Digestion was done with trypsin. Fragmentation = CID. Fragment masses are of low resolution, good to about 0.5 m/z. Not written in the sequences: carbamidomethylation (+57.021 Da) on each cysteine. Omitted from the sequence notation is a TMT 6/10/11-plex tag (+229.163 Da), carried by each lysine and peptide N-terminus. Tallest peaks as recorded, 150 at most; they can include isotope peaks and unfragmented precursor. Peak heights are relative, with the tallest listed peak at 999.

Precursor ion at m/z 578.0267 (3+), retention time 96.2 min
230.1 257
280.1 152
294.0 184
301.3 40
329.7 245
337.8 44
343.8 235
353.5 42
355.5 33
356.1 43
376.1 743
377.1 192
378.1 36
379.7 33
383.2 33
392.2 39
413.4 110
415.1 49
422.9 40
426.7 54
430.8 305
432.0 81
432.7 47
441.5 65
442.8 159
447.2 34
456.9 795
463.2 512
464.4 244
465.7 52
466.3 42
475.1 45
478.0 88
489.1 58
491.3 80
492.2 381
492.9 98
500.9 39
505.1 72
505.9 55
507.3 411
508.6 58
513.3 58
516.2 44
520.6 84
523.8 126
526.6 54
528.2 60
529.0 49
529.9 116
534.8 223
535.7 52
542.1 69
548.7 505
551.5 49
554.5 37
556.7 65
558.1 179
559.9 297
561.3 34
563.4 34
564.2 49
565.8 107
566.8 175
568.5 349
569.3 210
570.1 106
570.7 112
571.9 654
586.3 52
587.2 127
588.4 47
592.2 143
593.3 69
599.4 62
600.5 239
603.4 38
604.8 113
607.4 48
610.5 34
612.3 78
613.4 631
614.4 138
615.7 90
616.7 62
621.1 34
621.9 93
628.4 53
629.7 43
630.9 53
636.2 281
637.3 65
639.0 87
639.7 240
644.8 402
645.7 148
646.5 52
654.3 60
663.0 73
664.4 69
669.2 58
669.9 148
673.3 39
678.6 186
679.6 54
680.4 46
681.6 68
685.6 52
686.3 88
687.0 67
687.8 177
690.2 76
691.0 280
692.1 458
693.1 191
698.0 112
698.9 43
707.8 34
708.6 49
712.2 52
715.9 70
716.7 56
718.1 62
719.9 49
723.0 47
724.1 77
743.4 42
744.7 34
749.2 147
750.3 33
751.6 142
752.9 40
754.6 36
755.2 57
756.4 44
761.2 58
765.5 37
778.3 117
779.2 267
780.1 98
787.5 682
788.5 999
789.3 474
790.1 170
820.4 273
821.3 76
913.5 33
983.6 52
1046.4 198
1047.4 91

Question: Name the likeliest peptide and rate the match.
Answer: KVPEALEMK 99%

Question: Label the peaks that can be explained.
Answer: 376.1 is y1 | 507.3 is y2 | 636.2 is y3 | 749.2 is y4 | 820.4 is y5 | 1046.4 is y7 | 523.8 is y7^2 | 587.2 is b1 | 686.3 is b2 | 343.8 is b2^2 | 456.9 is b4^2 | 983.6 is b5 | 492.2 is b5^2 | 548.7 is b6^2 | 613.4 is b7^2 | 571.9 is precursor-H2O^3 | 377.1 is y1 iso1 | 588.4 is b1 iso1 | 637.3 is y3 iso1 | 750.3 is y4 iso1 | 821.3 is y5 iso1 | 1047.4 is y7 iso1

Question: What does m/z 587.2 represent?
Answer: m/z 587.2 is due to b1, that is, the first residue (K), charge 1+.